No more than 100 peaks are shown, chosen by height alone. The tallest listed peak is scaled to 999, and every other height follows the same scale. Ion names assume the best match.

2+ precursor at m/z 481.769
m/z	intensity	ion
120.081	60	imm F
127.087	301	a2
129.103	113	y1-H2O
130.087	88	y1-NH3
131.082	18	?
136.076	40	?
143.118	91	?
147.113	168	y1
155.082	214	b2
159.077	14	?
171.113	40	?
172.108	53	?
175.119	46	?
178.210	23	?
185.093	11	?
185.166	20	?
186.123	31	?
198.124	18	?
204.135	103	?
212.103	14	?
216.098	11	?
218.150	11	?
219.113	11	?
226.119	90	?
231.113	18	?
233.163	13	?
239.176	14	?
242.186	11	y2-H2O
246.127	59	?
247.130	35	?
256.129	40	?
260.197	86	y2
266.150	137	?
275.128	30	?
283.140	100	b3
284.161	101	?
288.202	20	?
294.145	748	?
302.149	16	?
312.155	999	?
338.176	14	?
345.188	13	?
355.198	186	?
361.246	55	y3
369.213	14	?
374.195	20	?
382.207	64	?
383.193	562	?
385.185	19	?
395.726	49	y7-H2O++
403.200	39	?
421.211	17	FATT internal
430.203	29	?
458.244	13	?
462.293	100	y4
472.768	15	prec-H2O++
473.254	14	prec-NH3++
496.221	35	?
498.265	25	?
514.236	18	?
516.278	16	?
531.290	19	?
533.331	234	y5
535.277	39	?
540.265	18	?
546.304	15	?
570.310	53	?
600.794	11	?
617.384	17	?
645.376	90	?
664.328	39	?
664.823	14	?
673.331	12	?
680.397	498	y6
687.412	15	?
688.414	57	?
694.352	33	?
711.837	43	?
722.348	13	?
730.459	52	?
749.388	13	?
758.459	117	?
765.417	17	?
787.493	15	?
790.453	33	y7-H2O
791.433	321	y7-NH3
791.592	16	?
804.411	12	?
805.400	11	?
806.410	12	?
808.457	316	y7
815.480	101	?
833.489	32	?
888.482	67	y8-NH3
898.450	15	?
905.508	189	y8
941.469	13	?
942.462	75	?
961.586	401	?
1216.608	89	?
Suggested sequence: GPQFATTIK [high]
Modified residues: none
Elemental formula: C44H71N11O13
Calculated monoisotopic mass: 961.5233 Da
Explained intensity: 36%
Organism: Trichoplusia ni
Observed mass: 961.523 Da
Stretches of unproven order: none

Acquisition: Species listed for the study: Spodoptera frugiperda and Trichoplusia ni. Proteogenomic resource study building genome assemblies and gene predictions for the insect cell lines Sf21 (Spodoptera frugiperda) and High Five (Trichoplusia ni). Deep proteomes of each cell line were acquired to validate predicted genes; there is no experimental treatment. Recorded for this sample: strain: High Five; material: cells; extract: tryptic peptides, high pH reversed-phase prefractionated; method: MaxQuant Andromeda peak list, HCD FTMS. Protease for the digest: trypsin. Note that fragments of known charge are reported as if singly charged.